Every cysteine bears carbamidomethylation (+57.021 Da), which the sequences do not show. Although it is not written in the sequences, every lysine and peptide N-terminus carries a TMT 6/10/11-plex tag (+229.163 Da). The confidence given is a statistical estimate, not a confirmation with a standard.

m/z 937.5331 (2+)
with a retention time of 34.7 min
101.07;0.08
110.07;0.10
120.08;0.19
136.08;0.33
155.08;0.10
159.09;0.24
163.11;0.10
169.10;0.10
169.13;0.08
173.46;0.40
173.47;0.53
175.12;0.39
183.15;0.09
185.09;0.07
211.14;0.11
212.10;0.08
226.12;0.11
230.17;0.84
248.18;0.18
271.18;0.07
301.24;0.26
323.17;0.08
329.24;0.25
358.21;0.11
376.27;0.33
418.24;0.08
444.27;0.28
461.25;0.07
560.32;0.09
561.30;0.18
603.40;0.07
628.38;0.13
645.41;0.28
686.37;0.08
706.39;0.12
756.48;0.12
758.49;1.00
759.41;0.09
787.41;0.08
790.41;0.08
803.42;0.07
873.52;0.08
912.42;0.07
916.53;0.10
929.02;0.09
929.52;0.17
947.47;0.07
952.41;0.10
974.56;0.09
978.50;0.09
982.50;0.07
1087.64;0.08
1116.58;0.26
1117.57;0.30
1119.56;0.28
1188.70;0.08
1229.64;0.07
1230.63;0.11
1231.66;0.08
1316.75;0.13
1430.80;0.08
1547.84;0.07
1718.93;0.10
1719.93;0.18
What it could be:
1. VDNQTLTDIPLFLR, probability 99%
Mods: only the fixed ones
Calculated mass: 1873.0512 Da
Intensity explained: 49%
Protein: Probable alpha/beta-glucosidase agdC (CTHT_0050770, G0SD45)
Location: 795-808
Organism: Chaetomium thermophilum
Observed mass: 1873.052 Da
Marked peaks:
  175.12 y1
  645.41 y5
  758.49 y6
  873.52 y7
  974.56 y8
  1087.64 y9
  1188.70 y10
  1316.75 y11
  1430.80 y12
  329.24 b1
  444.27 b2
  686.37 b4
  787.41 b5
  1116.58 b8
  1229.64 b9
  271.18 y2-NH3
  418.24 y3-NH3
  628.38 y5-NH3
  301.24 a1
  929.02 parent-NH3²⁺
  358.21 internal PLF
  101.07 Q immonium
  120.08 F immonium
  230.17 intact tag
  929.52 parent-NH3²⁺ M+1

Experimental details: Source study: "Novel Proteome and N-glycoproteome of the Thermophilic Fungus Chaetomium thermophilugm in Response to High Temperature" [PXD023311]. The sample analysed here came from Thermochaetoides thermophila. Recorded for this sample: strain: CGMCC 3.17990; material: mycelium; medium: CCM medium; time: 3 days growth; temperature: 30, 50 and 55 °C mixed in one TMT set; fraction: 1. Enzyme: trypsin. Setup: Q Exactive Plus, HCD.